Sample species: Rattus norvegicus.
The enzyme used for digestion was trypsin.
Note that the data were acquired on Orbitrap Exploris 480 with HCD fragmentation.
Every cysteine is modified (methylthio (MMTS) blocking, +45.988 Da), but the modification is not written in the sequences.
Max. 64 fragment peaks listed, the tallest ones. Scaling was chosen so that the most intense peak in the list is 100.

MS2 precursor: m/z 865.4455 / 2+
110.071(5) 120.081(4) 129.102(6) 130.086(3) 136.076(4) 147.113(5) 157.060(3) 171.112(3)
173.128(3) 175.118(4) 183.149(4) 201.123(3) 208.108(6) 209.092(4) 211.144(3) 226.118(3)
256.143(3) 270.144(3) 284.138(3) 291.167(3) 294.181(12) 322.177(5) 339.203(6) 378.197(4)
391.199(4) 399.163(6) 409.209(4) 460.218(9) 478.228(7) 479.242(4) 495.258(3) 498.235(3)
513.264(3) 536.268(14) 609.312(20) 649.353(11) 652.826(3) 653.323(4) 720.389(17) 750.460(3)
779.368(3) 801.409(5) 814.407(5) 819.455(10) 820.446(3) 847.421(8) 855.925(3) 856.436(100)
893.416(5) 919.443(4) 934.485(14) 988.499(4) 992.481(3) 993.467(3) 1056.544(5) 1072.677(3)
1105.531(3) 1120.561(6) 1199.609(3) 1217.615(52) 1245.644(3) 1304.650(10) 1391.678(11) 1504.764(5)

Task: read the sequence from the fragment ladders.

Precursor record: m/z 865.4455 | charge 2+ | neutral mass 1728.876 Da.

y ions, from the C-terminus, starting at water plus a proton (19.018):
y1 147.113: +128.095 = K
y3 291.167: +144.054 = possibly G + S (order not shown)
y4 378.197: +87.030 = S
y5 479.242: +101.045 = T
y6 536.268: +57.026 = G
y7 649.353: +113.085 = L/I
y8 720.389: +71.036 = A
y9 819.455: +99.066 = V
y10 934.485: +115.030 = D
y11 1120.561: +186.076 = W
y12 1217.615: +97.054 = P
y13 1304.650: +87.035 = S
y14 1391.678: +87.028 = S
y15 1504.764: +113.086 = L/I
Interval from the last y ion to the full peptide (MH+): 225.12 = possibly P + Q (order not shown)

The b series goes from the N-terminus, and its starting value is a proton (1.007):
b2 226.118: +225.111 = possibly P + Q (order not shown)
b3 339.203: +113.085 = L/I
b5 513.264: +174.061 = perhaps S + S

Partial sequence: <225.111>LSSPWDVALGTS<144.054>K. Leu and Ile weigh the same, so both are written L.

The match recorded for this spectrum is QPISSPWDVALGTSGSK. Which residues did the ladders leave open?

QP weighs 225.111, for the gap of 225.111.
GS weighs 144.053, for the gap of 144.054.
Whole peptide: calculated 1728.868 Da, measured 1728.876.

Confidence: almost certain
Interpreted peaks: y1-H2O (129.10); y1-NH3 (130.09); y1 (147.11); internal VA (171.11); internal IS-CO (173.13); internal PI-CO (183.15); internal IS (201.12); b2-H2O (208.11); b2-NH3 (209.09); internal PI (211.14); b2 (226.12); internal PW-CO (256.14); internal PW (284.14); y3 (291.17); b3-NH3 (322.18); b3 (339.20); y4 (378.20); internal PWD (399.16); b4-NH3 (409.21); y5 (479.24); b5-H2O (495.26); internal PWDV (498.24); b5 (513.26); y6 (536.27); y12^2 (609.31); y7 (649.35); y13^2 (652.83); y13^2 M+1 (653.32); y8 (720.39); b7-NH3 (779.37); y16^2 (801.41); y9 (819.46); p-H2O^2 (856.44); b8-H2O (893.42); y10 (934.49); b9-H2O (992.48); b9-NH3 (993.47); y11 (1120.56); y12-H2O (1199.61); y12 (1217.62); y13 (1304.65); y14 (1391.68); y15 (1504.76)